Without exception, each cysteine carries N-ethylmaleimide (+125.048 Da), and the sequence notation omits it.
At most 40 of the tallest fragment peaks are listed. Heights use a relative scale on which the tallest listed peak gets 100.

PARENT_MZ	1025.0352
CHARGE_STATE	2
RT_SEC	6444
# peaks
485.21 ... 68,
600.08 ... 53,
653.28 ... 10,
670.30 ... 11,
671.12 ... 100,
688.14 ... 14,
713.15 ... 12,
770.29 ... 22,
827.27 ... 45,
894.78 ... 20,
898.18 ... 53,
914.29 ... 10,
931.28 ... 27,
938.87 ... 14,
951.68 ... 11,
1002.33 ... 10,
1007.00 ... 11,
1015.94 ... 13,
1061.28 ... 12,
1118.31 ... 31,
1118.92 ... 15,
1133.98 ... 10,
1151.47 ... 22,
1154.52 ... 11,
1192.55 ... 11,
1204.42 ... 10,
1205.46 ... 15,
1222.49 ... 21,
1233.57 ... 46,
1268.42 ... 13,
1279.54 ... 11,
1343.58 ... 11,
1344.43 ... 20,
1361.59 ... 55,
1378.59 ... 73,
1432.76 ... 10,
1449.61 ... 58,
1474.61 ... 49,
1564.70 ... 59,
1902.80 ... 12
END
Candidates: {"FLNSLIQDGYANIDPIQK": 0.99}
Modifications: none | Chemical formula: C93H145N23O29 | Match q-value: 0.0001 | Residues whose order the peaks leave open: N3-L5, P15-Q17
Fragment annotation:
y(4)	485.21
y(5)	600.08
b(6)-18	670.30
b(6)-17	671.12
b(6)	688.14
y(6)	713.15
y(7)	827.27
y(16)^2	894.78
y(8)	898.18
b(8)-17	914.29
b(8)	931.28
y(17)^2	951.68
prec-18^2	1015.94
y(9)	1061.28
y(10)	1118.31
b(10)	1151.47
b(11)-18	1204.42
b(11)-17	1205.46
b(11)	1222.49
y(11)	1233.57
y(12)-18	1343.58
y(12)-17	1344.43
y(12)	1361.59
b(13)-17	1432.76
b(13)	1449.61
y(13)	1474.61
b(14)	1564.70
b(17)	1902.80

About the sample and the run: Enzyme used for proteolysis: trypsin. Mass spectrometer Orbitrap Fusion Lumos, fragmentation CID. MS2 resolution: low (0.5 m/z tolerance).